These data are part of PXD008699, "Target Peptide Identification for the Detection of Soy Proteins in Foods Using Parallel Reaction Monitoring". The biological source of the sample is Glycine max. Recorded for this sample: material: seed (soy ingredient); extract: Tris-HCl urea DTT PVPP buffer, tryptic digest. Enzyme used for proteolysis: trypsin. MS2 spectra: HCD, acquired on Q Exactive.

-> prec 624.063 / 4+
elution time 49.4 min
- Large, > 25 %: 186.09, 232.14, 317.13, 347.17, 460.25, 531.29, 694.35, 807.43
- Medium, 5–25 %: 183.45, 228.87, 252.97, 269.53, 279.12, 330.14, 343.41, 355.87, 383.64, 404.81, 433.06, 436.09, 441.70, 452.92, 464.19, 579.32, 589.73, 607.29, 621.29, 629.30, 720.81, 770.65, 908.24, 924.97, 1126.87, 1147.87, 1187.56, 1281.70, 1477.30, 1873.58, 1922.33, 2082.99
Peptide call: NAMFVPHYNLNANSIIYALN[Deamidated]GR, 0.90
Modifications: deamidation on N20
Molecular formula: C112H169N31O32S
Monoisotopic mass: 2492.2271 Da
Cleavages seen: 10 of 21
Observed mass: 2492.223 Da
Marked peaks: y6 at 694.35 | y2 at 232.14 | y7 at 807.43 | y4 at 460.25 | y5 at 531.29 | y3 at 347.17 | b2 at 186.09 | b3 at 317.13 | internal-MF at 279.12 | b10 at 1187.56 | b4 at 464.19 | y3-NH3 at 330.14